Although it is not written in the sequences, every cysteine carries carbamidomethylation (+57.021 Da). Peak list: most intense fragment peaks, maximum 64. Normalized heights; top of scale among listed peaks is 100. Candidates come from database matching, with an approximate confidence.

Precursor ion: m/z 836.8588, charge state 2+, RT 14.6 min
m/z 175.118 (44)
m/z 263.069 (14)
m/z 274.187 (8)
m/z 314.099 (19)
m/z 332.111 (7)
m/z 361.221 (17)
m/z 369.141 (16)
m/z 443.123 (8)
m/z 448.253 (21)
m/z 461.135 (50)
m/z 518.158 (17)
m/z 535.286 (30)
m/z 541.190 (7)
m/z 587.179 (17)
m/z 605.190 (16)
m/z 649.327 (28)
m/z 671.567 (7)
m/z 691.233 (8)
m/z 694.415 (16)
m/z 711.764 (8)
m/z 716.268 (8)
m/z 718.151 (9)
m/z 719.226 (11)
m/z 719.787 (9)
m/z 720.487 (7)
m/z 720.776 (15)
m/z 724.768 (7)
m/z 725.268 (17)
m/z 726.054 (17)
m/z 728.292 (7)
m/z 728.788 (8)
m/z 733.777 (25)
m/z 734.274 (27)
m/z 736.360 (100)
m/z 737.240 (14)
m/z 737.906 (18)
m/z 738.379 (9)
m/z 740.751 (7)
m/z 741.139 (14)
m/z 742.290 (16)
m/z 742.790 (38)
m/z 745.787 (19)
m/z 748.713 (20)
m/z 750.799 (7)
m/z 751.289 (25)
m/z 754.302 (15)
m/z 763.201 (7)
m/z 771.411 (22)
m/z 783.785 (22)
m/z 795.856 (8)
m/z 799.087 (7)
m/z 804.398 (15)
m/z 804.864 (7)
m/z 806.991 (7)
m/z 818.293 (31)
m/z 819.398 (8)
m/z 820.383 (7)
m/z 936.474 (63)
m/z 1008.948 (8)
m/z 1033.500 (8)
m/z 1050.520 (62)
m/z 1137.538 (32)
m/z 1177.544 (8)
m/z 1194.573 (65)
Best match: ESDM[Oxidation]GSNVTSNSSSVR (0.99)
Modified residues: oxidation on M4
Elemental formula: C62H105N21O31S
Calculated monoisotopic mass: 1671.7006 Da
Precursor mass error: +1.5 ppm
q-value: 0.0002
Precursor neutral mass: 1671.703 Da
Identified fragments:
m/z 175.118 (44) = y1
m/z 263.069 (14) = DM[Oxidation] internal
m/z 274.187 (8) = y2
m/z 314.099 (19) = b3-H2O
m/z 332.111 (7) = b3
m/z 361.221 (17) = y3
m/z 369.141 (16) = ?
m/z 443.123 (8) = ?
m/z 448.253 (21) = y4
m/z 461.135 (50) = b4-H2O
m/z 518.158 (17) = b5-H2O
m/z 535.286 (30) = y5
m/z 541.190 (7) = ?
m/z 587.179 (17) = ?
m/z 605.190 (16) = b6-H2O
m/z 649.327 (28) = y6
m/z 671.567 (7) = ?
m/z 691.233 (8) = ?
m/z 694.415 (16) = ?
m/z 711.764 (8) = ?
m/z 716.268 (8) = ?
m/z 718.151 (9) = ?
m/z 719.226 (11) = b7-H2O
m/z 719.787 (9) = ?
m/z 720.487 (7) = ?
m/z 720.776 (15) = ?
m/z 724.768 (7) = ?
m/z 725.268 (17) = ?
m/z 726.054 (17) = ?
m/z 728.292 (7) = ?
m/z 728.788 (8) = ?
m/z 733.777 (25) = ?
m/z 734.274 (27) = ?
m/z 736.360 (100) = y7
m/z 737.240 (14) = b7
m/z 737.906 (18) = ?
m/z 738.379 (9) = ?
m/z 740.751 (7) = ?
m/z 741.139 (14) = ?
m/z 742.290 (16) = ?
m/z 742.790 (38) = ?
m/z 745.787 (19) = ?
m/z 748.713 (20) = ?
m/z 750.799 (7) = ?
m/z 751.289 (25) = ?
m/z 754.302 (15) = ?
m/z 763.201 (7) = ?
m/z 771.411 (22) = ?
m/z 783.785 (22) = ?
m/z 795.856 (8) = ?
m/z 799.087 (7) = ?
m/z 804.398 (15) = ?
m/z 804.864 (7) = prec-CH4SO 2+
m/z 806.991 (7) = ?
m/z 818.293 (31) = b8-H2O
m/z 819.398 (8) = y8-H2O
m/z 820.383 (7) = y8-NH3
m/z 936.474 (63) = y9
m/z 1008.948 (8) = ?
m/z 1033.500 (8) = y10-NH3
m/z 1050.520 (62) = y10
m/z 1137.538 (32) = y11
m/z 1177.544 (8) = y12-NH3
m/z 1194.573 (65) = y12

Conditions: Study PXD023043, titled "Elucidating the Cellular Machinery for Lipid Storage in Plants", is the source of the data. Species: Nicotiana benthamiana. The study searches for proteins that interact with lipid droplet biogenesis factors in plants. GFP-tagged Arabidopsis LDIP and SEIPIN1 (with or without co-expressed LEC2) or free GFP were transiently expressed in Nicotiana benthamiana leaves and captured on GFP-Trap beads, and co-purified proteins were identified by mass spectrometry. Conditions of this sample: material: leaf GFP affinity capture eluate; extract: GFP-Trap pull-down, in-gel trypsin digest. The peptides result from digestion with trypsin. Mass spectrometer: Q Exactive.